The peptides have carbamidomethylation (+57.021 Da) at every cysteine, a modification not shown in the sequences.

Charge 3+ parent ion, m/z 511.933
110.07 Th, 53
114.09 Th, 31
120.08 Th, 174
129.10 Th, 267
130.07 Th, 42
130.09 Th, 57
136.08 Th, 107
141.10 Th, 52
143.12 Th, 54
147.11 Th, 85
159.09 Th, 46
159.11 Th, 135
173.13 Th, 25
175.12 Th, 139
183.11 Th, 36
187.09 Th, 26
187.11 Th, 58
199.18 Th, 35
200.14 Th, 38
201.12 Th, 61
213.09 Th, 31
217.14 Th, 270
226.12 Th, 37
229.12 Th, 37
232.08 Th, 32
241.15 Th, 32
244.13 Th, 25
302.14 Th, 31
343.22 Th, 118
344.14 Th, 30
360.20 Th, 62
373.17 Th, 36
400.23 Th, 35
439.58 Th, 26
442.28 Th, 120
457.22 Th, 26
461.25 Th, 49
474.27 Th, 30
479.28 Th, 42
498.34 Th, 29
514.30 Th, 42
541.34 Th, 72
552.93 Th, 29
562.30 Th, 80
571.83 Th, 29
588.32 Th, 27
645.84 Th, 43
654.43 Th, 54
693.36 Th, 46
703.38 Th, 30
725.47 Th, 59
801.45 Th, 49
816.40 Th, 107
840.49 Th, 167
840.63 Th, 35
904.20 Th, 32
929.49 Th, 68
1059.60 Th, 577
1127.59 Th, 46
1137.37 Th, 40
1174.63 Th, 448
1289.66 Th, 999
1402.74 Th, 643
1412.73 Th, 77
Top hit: MLDDIINRYPQR
Estimated probability: 99%
Alternative assignments: none close
Molecular formula: C66H108N20O20S | Calculated monoisotopic mass: 1532.7769 Da | Intensity explained: 55% | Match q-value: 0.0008 | Observed mass: 1532.777 Da | Residues whose order the peaks leave open: I5-N7, R8-Y9, P10-Q11
Labelled peaks: 136.08 Y immonium, 175.12 y1, 201.12 internal LD-CO, 217.14 a2, 226.12 internal PQ, 229.12 internal LD, 344.14 internal LDD, 360.20 y5^2, 400.23 y3, 693.36 y11-NH3^2, 929.49 y7-NH3, 1059.60 y8, 1174.63 y9, 1289.66 y10, 1402.74 y11

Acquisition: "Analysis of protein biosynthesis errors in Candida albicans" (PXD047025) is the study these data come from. Organism: Candida albicans. Experimental condition: strain: T0; genotype: wild type; material: cells; medium: YPD; time: exponential phase (OD 1.0-1.5). Digestion: trypsin. The instrument used was Q Exactive.